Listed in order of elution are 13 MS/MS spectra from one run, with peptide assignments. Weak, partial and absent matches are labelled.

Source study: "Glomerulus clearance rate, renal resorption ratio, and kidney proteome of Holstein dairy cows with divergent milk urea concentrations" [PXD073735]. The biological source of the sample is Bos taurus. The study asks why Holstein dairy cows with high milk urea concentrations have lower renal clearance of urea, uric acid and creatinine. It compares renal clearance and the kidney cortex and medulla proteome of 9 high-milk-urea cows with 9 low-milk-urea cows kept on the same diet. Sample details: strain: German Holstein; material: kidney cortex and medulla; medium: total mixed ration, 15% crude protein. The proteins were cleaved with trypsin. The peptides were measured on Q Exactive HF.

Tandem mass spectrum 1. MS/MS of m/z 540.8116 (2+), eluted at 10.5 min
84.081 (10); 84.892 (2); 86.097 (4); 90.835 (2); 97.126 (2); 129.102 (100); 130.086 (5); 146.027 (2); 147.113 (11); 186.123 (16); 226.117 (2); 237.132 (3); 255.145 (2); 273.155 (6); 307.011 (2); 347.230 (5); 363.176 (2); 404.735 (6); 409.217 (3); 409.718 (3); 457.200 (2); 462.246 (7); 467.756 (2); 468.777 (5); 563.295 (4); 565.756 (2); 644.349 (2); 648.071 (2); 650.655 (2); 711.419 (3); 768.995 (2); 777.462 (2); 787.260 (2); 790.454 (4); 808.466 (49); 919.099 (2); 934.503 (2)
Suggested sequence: KGSQKNPPPK (prob. 0.35)
Peak identities:
84.081 (10) <imm(K-NH3)>; 84.892 (2) <unknown>; 86.097 (4) <unknown>; 90.835 (2) <unknown>; 97.126 (2) <unknown>; 129.102 (100) <y1-H2O>; 130.086 (5) <y1-NH3>; 146.027 (2) <unknown>; 147.113 (11) <y1>; 186.123 (16) <b2>; 226.117 (2) <unknown>; 237.132 (3) <unknown>; 255.145 (2) <b3-H2O>; 273.155 (6) <b3>; 307.011 (2) <unknown>; 347.230 (5) <unknown>; 363.176 (2) <unknown>; 404.735 (6) <y7 2+>; 409.217 (3) <unknown>; 409.718 (3) <unknown>; 457.200 (2) <unknown>; 462.246 (7) <unknown>; 467.756 (2) <b9 2+>; 468.777 (5) <unknown>; 563.295 (4) <unknown>; 565.756 (2) <unknown>; 644.349 (2) <unknown>; 648.071 (2) <unknown>; 650.655 (2) <unknown>; 711.419 (3) <unknown>; 768.995 (2) <unknown>; 777.462 (2) <unknown>; 787.260 (2) <unknown>; 790.454 (4) <unknown>; 808.466 (49) <y7>; 919.099 (2) <unknown>; 934.503 (2) <b9>

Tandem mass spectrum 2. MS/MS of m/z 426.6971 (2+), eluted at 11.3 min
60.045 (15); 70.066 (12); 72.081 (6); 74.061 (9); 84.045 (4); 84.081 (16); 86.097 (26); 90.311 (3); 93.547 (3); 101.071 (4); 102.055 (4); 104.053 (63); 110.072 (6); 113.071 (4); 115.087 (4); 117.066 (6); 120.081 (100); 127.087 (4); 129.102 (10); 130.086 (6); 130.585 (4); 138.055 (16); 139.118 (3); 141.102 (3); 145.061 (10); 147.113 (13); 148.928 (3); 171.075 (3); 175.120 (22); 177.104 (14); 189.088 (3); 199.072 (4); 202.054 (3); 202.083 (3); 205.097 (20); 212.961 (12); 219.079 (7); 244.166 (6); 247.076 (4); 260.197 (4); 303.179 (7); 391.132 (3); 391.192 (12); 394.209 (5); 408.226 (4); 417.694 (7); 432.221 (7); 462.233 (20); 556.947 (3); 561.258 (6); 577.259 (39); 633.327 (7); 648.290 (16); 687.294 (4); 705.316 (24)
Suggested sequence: FGSEEQR (prob. 0.99)
Peak identities:
60.045 (15) <imm(S)>; 70.066 (12) <unknown>; 72.081 (6) <unknown>; 74.061 (9) <unknown>; 84.045 (4) <imm(E-H2O)>; 84.081 (16) <unknown>; 86.097 (26) <unknown>; 90.311 (3) <unknown>; 93.547 (3) <unknown>; 101.071 (4) <imm(Q)>; 102.055 (4) <imm(E)>; 104.053 (63) <unknown>; 110.072 (6) <unknown>; 113.071 (4) <unknown>; 115.087 (4) <unknown>; 117.066 (6) <unknown>; 120.081 (100) <imm(F)>; 127.087 (4) <unknown>; 129.102 (10) <unknown>; 130.086 (6) <unknown>; 130.585 (4) <unknown>; 138.055 (16) <unknown>; 139.118 (3) <unknown>; 141.102 (3) <unknown>; 145.061 (10) <unknown>; 147.113 (13) <unknown>; 148.928 (3) <unknown>; 171.075 (3) <unknown>; 175.120 (22) <y1>; 177.104 (14) <a2>; 189.088 (3) <unknown>; 199.072 (4) <unknown>; 202.054 (3) <unknown>; 202.083 (3) <unknown>; 205.097 (20) <b2>; 212.961 (12) <unknown>; 219.079 (7) <unknown>; 244.166 (6) <unknown>; 247.076 (4) <unknown>; 260.197 (4) <unknown>; 303.179 (7) <y2>; 391.132 (3) <unknown>; 391.192 (12) <unknown>; 394.209 (5) <unknown>; 408.226 (4) <unknown>; 417.694 (7) <precursor-H2O 2+>; 432.221 (7) <y3>; 462.233 (20) <unknown>; 556.947 (3) <unknown>; 561.258 (6) <y4>; 577.259 (39) <unknown>; 633.327 (7) <unknown>; 648.290 (16) <y5>; 687.294 (4) <unknown>; 705.316 (24) <y6>

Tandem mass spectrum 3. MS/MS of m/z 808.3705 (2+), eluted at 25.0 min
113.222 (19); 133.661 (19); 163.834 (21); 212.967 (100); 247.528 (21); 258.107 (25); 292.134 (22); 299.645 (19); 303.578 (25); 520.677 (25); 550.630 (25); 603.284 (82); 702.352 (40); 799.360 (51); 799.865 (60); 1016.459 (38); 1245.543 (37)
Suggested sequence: QELGGDGEQVGGQEGR (prob. 0.90)
Peak identities:
113.222 (19) <unknown>; 133.661 (19) <unknown>; 163.834 (21) <unknown>; 212.967 (100) <unknown>; 247.528 (21) <unknown>; 258.107 (25) <b2>; 292.134 (22) <unknown>; 299.645 (19) <unknown>; 303.578 (25) <unknown>; 520.677 (25) <unknown>; 550.630 (25) <unknown>; 603.284 (82) <y6>; 702.352 (40) <y7>; 799.360 (51) <precursor-H2O 2+>; 799.865 (60) <precursor-H2O 2+ 13C>; 1016.459 (38) <unknown>; 1245.543 (37) <y13>

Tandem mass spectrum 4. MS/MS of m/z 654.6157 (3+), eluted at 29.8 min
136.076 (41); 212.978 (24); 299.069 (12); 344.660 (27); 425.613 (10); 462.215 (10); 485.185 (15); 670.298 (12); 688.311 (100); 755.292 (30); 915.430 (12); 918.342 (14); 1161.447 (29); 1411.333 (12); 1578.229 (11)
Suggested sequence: SSEHENAYENIPEEEGK (prob. 0.90)
Peak identities:
136.076 (41) <imm(Y)>; 212.978 (24) <unknown>; 299.069 (12) <unknown>; 344.660 (27) <y6 2+>; 425.613 (10) <unknown>; 462.215 (10) <y4>; 485.185 (15) <int(PEEE)>; 670.298 (12) <y6-H2O>; 688.311 (100) <y6>; 755.292 (30) <b7>; 915.430 (12) <y8>; 918.342 (14) <b8>; 1161.447 (29) <b10>; 1411.333 (12) <unknown>; 1578.229 (11) <unknown>

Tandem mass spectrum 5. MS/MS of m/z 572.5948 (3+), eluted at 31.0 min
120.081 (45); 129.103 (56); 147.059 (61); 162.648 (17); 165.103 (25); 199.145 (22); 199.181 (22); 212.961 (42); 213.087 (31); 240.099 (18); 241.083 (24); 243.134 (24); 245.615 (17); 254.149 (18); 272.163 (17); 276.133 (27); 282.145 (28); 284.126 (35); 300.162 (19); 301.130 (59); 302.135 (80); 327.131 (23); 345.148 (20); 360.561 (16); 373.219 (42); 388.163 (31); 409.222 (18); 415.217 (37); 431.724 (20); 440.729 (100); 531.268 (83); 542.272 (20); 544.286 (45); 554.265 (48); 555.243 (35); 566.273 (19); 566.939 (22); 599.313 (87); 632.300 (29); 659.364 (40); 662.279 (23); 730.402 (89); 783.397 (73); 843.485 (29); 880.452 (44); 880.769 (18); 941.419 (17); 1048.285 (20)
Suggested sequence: FQEQEC[Propionamide]PPSPEPTR (prob. 0.90)
Peak identities:
120.081 (45) <imm(F)>; 129.103 (56) <unknown>; 147.059 (61) <unknown>; 162.648 (17) <unknown>; 165.103 (25) <unknown>; 199.145 (22) <unknown>; 199.181 (22) <unknown>; 212.961 (42) <unknown>; 213.087 (31) <unknown>; 240.099 (18) <unknown>; 241.083 (24) <unknown>; 243.134 (24) <unknown>; 245.615 (17) <unknown>; 254.149 (18) <unknown>; 272.163 (17) <unknown>; 276.133 (27) <b2>; 282.145 (28) <int(PPS)>; 284.126 (35) <unknown>; 300.162 (19) <y5 2+>; 301.130 (59) <unknown>; 302.135 (80) <unknown>; 327.131 (23) <unknown>; 345.148 (20) <unknown>; 360.561 (16) <unknown>; 373.219 (42) <y3>; 388.163 (31) <unknown>; 409.222 (18) <unknown>; 415.217 (37) <unknown>; 431.724 (20) <y8-H2O 2+>; 440.729 (100) <y8 2+>; 531.268 (83) <unknown>; 542.272 (20) <unknown>; 544.286 (45) <unknown>; 554.265 (48) <unknown>; 555.243 (35) <unknown>; 566.273 (19) <unknown>; 566.939 (22) <unknown>; 599.313 (87) <y5>; 632.300 (29) <unknown>; 659.364 (40) <unknown>; 662.279 (23) <b5>; 730.402 (89) <unknown>; 783.397 (73) <y7>; 843.485 (29) <unknown>; 880.452 (44) <y8>; 880.769 (18) <unknown>; 941.419 (17) <unknown>; 1048.285 (20) <unknown>

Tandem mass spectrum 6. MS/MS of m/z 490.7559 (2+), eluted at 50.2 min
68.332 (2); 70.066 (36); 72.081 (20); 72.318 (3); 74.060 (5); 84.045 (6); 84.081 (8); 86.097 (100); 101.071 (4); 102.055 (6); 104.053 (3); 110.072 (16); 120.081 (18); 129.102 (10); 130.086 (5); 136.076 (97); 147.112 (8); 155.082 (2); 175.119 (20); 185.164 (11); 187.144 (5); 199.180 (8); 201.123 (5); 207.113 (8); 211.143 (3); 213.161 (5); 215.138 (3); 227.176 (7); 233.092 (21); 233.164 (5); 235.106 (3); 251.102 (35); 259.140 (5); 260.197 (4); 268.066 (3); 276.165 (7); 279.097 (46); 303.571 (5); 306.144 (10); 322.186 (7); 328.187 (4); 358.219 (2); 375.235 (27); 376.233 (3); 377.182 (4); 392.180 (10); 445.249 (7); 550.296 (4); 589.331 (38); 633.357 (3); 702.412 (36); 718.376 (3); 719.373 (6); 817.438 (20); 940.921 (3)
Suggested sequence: YDLVDVTR (prob. 0.99)
Peak identities:
68.332 (2) <unknown>; 70.066 (36) <unknown>; 72.081 (20) <imm(V)>; 72.318 (3) <unknown>; 74.060 (5) <imm(T)>; 84.045 (6) <unknown>; 84.081 (8) <unknown>; 86.097 (100) <imm(L/I)>; 101.071 (4) <unknown>; 102.055 (6) <unknown>; 104.053 (3) <unknown>; 110.072 (16) <unknown>; 120.081 (18) <unknown>; 129.102 (10) <unknown>; 130.086 (5) <unknown>; 136.076 (97) <imm(Y)>; 147.112 (8) <unknown>; 155.082 (2) <unknown>; 175.119 (20) <y1>; 185.164 (11) <int(LV-CO)>; 187.144 (5) <unknown>; 199.180 (8) <unknown>; 201.123 (5) <int(VT)>; 207.113 (8) <unknown>; 211.143 (3) <unknown>; 213.161 (5) <int(LV)>; 215.138 (3) <unknown>; 227.176 (7) <unknown>; 233.092 (21) <unknown>; 233.164 (5) <unknown>; 235.106 (3) <unknown>; 251.102 (35) <a2>; 259.140 (5) <y2-NH3>; 260.197 (4) <unknown>; 268.066 (3) <unknown>; 276.165 (7) <y2>; 279.097 (46) <b2>; 303.571 (5) <unknown>; 306.144 (10) <unknown>; 322.186 (7) <unknown>; 328.187 (4) <int(DLV)>; 358.219 (2) <unknown>; 375.235 (27) <y3>; 376.233 (3) <unknown>; 377.182 (4) <unknown>; 392.180 (10) <b3>; 445.249 (7) <unknown>; 550.296 (4) <unknown>; 589.331 (38) <y5>; 633.357 (3) <unknown>; 702.412 (36) <y6>; 718.376 (3) <unknown>; 719.373 (6) <unknown>; 817.438 (20) <y7>; 940.921 (3) <unknown>

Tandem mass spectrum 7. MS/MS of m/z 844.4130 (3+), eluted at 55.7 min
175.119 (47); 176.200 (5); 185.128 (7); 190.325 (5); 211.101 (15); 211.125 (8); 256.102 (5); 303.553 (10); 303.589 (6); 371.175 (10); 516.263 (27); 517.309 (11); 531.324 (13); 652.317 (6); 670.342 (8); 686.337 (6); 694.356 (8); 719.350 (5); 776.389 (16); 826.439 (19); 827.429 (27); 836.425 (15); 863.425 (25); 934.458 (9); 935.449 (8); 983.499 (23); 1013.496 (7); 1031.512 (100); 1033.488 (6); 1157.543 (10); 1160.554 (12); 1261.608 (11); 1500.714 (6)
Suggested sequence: LASGEHVAAFC[Propionamide]LTEPASGSDAASIR (prob. 0.99)
Peak identities:
175.119 (47) <y1>; 176.200 (5) <unknown>; 185.128 (7) <b2>; 190.325 (5) <unknown>; 211.101 (15) <unknown>; 211.125 (8) <unknown>; 256.102 (5) <unknown>; 303.553 (10) <unknown>; 303.589 (6) <unknown>; 371.175 (10) <unknown>; 516.263 (27) <y11 2+>; 517.309 (11) <y5>; 531.324 (13) <unknown>; 652.317 (6) <unknown>; 670.342 (8) <unknown>; 686.337 (6) <b13 2+>; 694.356 (8) <b7>; 719.350 (5) <unknown>; 776.389 (16) <y8>; 826.439 (19) <unknown>; 827.429 (27) <unknown>; 836.425 (15) <b9>; 863.425 (25) <y9>; 934.458 (9) <y10>; 935.449 (8) <unknown>; 983.499 (23) <b10>; 1013.496 (7) <y11-H2O>; 1031.512 (100) <y11>; 1033.488 (6) <unknown>; 1157.543 (10) <b11>; 1160.554 (12) <y12>; 1261.608 (11) <y13>; 1500.714 (6) <b14>

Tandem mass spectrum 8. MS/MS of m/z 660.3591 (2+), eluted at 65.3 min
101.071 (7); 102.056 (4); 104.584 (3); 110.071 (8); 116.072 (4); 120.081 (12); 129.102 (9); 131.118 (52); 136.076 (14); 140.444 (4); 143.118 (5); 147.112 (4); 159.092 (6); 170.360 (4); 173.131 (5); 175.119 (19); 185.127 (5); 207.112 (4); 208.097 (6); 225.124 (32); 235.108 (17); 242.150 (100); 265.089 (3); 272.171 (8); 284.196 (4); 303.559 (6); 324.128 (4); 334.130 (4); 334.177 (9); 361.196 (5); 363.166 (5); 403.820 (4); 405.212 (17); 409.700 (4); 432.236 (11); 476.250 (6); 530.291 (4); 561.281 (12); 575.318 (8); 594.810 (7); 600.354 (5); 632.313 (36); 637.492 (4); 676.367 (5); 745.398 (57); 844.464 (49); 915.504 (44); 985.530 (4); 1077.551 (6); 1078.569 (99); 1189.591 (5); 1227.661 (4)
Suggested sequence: LQYAVIAEAWR (prob. 0.99)
Peak identities:
101.071 (7) <imm(Q)>; 102.056 (4) <imm(E)>; 104.584 (3) <unknown>; 110.071 (8) <unknown>; 116.072 (4) <unknown>; 120.081 (12) <unknown>; 129.102 (9) <unknown>; 131.118 (52) <unknown>; 136.076 (14) <imm(Y)>; 140.444 (4) <unknown>; 143.118 (5) <unknown>; 147.112 (4) <unknown>; 159.092 (6) <imm(W)>; 170.360 (4) <unknown>; 173.131 (5) <unknown>; 175.119 (19) <y1>; 185.127 (5) <int(IA)>; 207.112 (4) <int(YA-CO)>; 208.097 (6) <unknown>; 225.124 (32) <b2-NH3>; 235.108 (17) <int(YA)>; 242.150 (100) <b2>; 265.089 (3) <unknown>; 272.171 (8) <unknown>; 284.196 (4) <int(AVI)>; 303.559 (6) <unknown>; 324.128 (4) <unknown>; 334.130 (4) <unknown>; 334.177 (9) <int(YAV)>; 361.196 (5) <y2>; 363.166 (5) <int(QYA)>; 403.820 (4) <unknown>; 405.212 (17) <b3>; 409.700 (4) <unknown>; 432.236 (11) <y3>; 476.250 (6) <b4>; 530.291 (4) <unknown>; 561.281 (12) <y4>; 575.318 (8) <b5>; 594.810 (7) <y10-H2O 2+>; 600.354 (5) <unknown>; 632.313 (36) <y5>; 637.492 (4) <unknown>; 676.367 (5) <unknown>; 745.398 (57) <y6>; 844.464 (49) <y7>; 915.504 (44) <y8>; 985.530 (4) <unknown>; 1077.551 (6) <unknown>; 1078.569 (99) <y9>; 1189.591 (5) <y10-NH3>; 1227.661 (4) <unknown>

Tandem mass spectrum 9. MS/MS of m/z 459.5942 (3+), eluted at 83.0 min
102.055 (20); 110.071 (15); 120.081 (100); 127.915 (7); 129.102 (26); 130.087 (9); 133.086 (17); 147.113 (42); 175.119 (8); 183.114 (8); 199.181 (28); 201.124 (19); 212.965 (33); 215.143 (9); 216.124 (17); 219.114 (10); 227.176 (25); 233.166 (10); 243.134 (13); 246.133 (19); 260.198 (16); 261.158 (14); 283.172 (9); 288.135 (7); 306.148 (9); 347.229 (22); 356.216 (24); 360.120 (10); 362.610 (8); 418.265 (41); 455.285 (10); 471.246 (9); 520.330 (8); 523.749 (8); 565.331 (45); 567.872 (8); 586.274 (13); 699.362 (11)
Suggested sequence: ILEVEDLFASLK (prob. 0.99)
Peak identities:
102.055 (20) <imm(E)>; 110.071 (15) <unknown>; 120.081 (100) <imm(F)>; 127.915 (7) <unknown>; 129.102 (26) <y1-H2O>; 130.087 (9) <y1-NH3>; 133.086 (17) <unknown>; 147.113 (42) <y1>; 175.119 (8) <unknown>; 183.114 (8) <unknown>; 199.181 (28) <a2>; 201.124 (19) <y4-NH3 2+>; 212.965 (33) <unknown>; 215.143 (9) <unknown>; 216.124 (17) <unknown>; 219.114 (10) <int(FA)>; 227.176 (25) <b2>; 233.166 (10) <int(LF-CO)>; 243.134 (13) <int(LE)>; 246.133 (19) <unknown>; 260.198 (16) <y2>; 261.158 (14) <int(LF)>; 283.172 (9) <y5 2+>; 288.135 (7) <unknown>; 306.148 (9) <unknown>; 347.229 (22) <y3>; 356.216 (24) <b3>; 360.120 (10) <unknown>; 362.610 (8) <unknown>; 418.265 (41) <y4>; 455.285 (10) <b4>; 471.246 (9) <int(LEVE)>; 520.330 (8) <unknown>; 523.749 (8) <unknown>; 565.331 (45) <y5>; 567.872 (8) <unknown>; 586.274 (13) <unknown>; 699.362 (11) <b6>

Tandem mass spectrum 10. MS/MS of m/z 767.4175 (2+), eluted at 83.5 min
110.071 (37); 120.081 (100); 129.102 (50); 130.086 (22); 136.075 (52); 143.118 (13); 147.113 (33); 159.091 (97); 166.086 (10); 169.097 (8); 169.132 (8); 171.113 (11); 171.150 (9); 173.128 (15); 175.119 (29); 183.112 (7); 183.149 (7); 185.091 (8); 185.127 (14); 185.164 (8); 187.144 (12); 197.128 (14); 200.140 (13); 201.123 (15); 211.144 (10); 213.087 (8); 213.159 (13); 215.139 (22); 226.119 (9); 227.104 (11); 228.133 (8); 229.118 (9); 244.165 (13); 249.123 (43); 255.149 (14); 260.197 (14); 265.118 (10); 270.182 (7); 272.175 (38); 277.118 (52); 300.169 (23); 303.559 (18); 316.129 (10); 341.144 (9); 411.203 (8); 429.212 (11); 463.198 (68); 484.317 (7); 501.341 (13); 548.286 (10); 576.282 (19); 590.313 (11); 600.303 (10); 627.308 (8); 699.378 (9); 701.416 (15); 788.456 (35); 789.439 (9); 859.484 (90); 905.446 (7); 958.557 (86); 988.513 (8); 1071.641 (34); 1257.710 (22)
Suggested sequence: FEWLVASAEQLLK (prob. 0.99)
Peak identities:
110.071 (37) <unknown>; 120.081 (100) <imm(F)>; 129.102 (50) <y1-H2O>; 130.086 (22) <y1-NH3>; 136.075 (52) <unknown>; 143.118 (13) <int(VA-CO)>; 147.113 (33) <y1>; 159.091 (97) <imm(W)>; 166.086 (10) <unknown>; 169.097 (8) <unknown>; 169.132 (8) <unknown>; 171.113 (11) <int(VA)>; 171.150 (9) <unknown>; 173.128 (15) <unknown>; 175.119 (29) <unknown>; 183.112 (7) <unknown>; 183.149 (7) <unknown>; 185.091 (8) <unknown>; 185.127 (14) <unknown>; 185.164 (8) <int(LV-CO)>; 187.144 (12) <unknown>; 197.128 (14) <unknown>; 200.140 (13) <unknown>; 201.123 (15) <unknown>; 211.144 (10) <unknown>; 213.087 (8) <unknown>; 213.159 (13) <int(LV)>; 215.139 (22) <unknown>; 226.119 (9) <unknown>; 227.104 (11) <unknown>; 228.133 (8) <unknown>; 229.118 (9) <unknown>; 244.165 (13) <unknown>; 249.123 (43) <a2>; 255.149 (14) <unknown>; 260.197 (14) <y2>; 265.118 (10) <unknown>; 270.182 (7) <unknown>; 272.175 (38) <int(WL-CO)>; 277.118 (52) <b2>; 300.169 (23) <int(WL)>; 303.559 (18) <unknown>; 316.129 (10) <int(EW)>; 341.144 (9) <unknown>; 411.203 (8) <int(EWL-H2O)>; 429.212 (11) <int(EWL)>; 463.198 (68) <b3>; 484.317 (7) <y4-NH3>; 501.341 (13) <y4>; 548.286 (10) <a4>; 576.282 (19) <b4>; 590.313 (11) <unknown>; 600.303 (10) <unknown>; 627.308 (8) <unknown>; 699.378 (9) <unknown>; 701.416 (15) <y6>; 788.456 (35) <y7>; 789.439 (9) <unknown>; 859.484 (90) <y8>; 905.446 (7) <unknown>; 958.557 (86) <y9>; 988.513 (8) <unknown>; 1071.641 (34) <y10>; 1257.710 (22) <y11>

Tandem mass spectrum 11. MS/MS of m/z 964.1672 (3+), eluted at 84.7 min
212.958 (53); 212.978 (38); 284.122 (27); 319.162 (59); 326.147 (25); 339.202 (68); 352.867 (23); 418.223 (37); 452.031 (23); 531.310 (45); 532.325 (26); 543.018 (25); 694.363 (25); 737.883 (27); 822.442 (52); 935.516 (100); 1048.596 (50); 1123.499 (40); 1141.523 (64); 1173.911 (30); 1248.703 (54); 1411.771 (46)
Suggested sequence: AGGSAPEAAASAEAPLQYSLLLQYLVGDK (prob. 0.90)
Peak identities:
212.958 (53) <unknown>; 212.978 (38) <unknown>; 284.122 (27) <unknown>; 319.162 (59) <y3>; 326.147 (25) <b5-H2O>; 339.202 (68) <int(PLQ)>; 352.867 (23) <unknown>; 418.223 (37) <y4>; 452.031 (23) <unknown>; 531.310 (45) <y5>; 532.325 (26) <unknown>; 543.018 (25) <unknown>; 694.363 (25) <y6>; 737.883 (27) <unknown>; 822.442 (52) <y7>; 935.516 (100) <y8>; 1048.596 (50) <y9>; 1123.499 (40) <b14-H2O>; 1141.523 (64) <b14>; 1173.911 (30) <unknown>; 1248.703 (54) <y11>; 1411.771 (46) <y12>

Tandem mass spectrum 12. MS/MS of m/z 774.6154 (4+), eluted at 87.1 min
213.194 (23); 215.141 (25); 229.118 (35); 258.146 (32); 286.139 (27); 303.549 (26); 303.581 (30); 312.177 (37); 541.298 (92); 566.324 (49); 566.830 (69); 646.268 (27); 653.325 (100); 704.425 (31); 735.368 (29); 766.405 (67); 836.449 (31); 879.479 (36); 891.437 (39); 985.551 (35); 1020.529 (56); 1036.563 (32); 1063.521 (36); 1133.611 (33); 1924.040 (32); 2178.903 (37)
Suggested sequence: IDQLHQEQAFADFYM[Oxidation]FSELLSDYIR (prob. 0.90)
Peak identities:
213.194 (23) <unknown>; 215.141 (25) <unknown>; 229.118 (35) <b2>; 258.146 (32) <unknown>; 286.139 (27) <unknown>; 303.549 (26) <unknown>; 303.581 (30) <unknown>; 312.177 (37) <unknown>; 541.298 (92) <unknown>; 566.324 (49) <unknown>; 566.830 (69) <unknown>; 646.268 (27) <unknown>; 653.325 (100) <y5>; 704.425 (31) <unknown>; 735.368 (29) <b6>; 766.405 (67) <y6>; 836.449 (31) <unknown>; 879.479 (36) <y7>; 891.437 (39) <unknown>; 985.551 (35) <unknown>; 1020.529 (56) <unknown>; 1036.563 (32) <unknown>; 1063.521 (36) <b9>; 1133.611 (33) <unknown>; 1924.040 (32) <unknown>; 2178.903 (37) <unknown>

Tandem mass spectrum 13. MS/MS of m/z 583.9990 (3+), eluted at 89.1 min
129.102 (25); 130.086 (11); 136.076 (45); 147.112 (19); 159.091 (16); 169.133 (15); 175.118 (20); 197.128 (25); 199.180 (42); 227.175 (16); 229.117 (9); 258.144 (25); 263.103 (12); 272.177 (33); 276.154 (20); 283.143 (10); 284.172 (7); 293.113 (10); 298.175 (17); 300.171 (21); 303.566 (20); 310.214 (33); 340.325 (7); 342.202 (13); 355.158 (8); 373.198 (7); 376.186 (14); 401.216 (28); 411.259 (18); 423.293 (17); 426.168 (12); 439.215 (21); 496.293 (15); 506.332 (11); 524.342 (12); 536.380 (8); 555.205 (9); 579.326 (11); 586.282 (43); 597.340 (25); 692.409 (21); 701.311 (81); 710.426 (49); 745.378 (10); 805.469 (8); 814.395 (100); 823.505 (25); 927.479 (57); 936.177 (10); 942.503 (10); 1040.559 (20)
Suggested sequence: WITPVLLLIDFYEK (prob. 0.99)
Peak identities:
129.102 (25) <y1-H2O>; 130.086 (11) <y1-NH3>; 136.076 (45) <imm(Y)>; 147.112 (19) <y1>; 159.091 (16) <imm(W)>; 169.133 (15) <int(PV-CO)>; 175.118 (20) <unknown>; 197.128 (25) <int(PV)>; 199.180 (42) <int(LL-CO)>; 227.175 (16) <int(LL)>; 229.117 (9) <int(ID)>; 258.144 (25) <y2-H2O>; 263.103 (12) <int(DF)>; 272.177 (33) <a2>; 276.154 (20) <y2>; 283.143 (10) <unknown>; 284.172 (7) <unknown>; 293.113 (10) <int(YE)>; 298.175 (17) <int(TPV)>; 300.171 (21) <b2>; 303.566 (20) <unknown>; 310.214 (33) <int(PVL)>; 340.325 (7) <unknown>; 342.202 (13) <int(LID)>; 355.158 (8) <unknown>; 373.198 (7) <unknown>; 376.186 (14) <int(IDF)>; 401.216 (28) <b3>; 411.259 (18) <int(ITPV)>; 423.293 (17) <int(PVLL)>; 426.168 (12) <unknown>; 439.215 (21) <y3>; 496.293 (15) <unknown>; 506.332 (11) <unknown>; 524.342 (12) <unknown>; 536.380 (8) <int(PVLLL)>; 555.205 (9) <int(DFYE)>; 579.326 (11) <b5-H2O>; 586.282 (43) <y4>; 597.340 (25) <b5>; 692.409 (21) <b6-H2O>; 701.311 (81) <y5>; 710.426 (49) <b6>; 745.378 (10) <unknown>; 805.469 (8) <unknown>; 814.395 (100) <y6>; 823.505 (25) <b7>; 927.479 (57) <y7>; 936.177 (10) <unknown>; 942.503 (10) <unknown>; 1040.559 (20) <y8>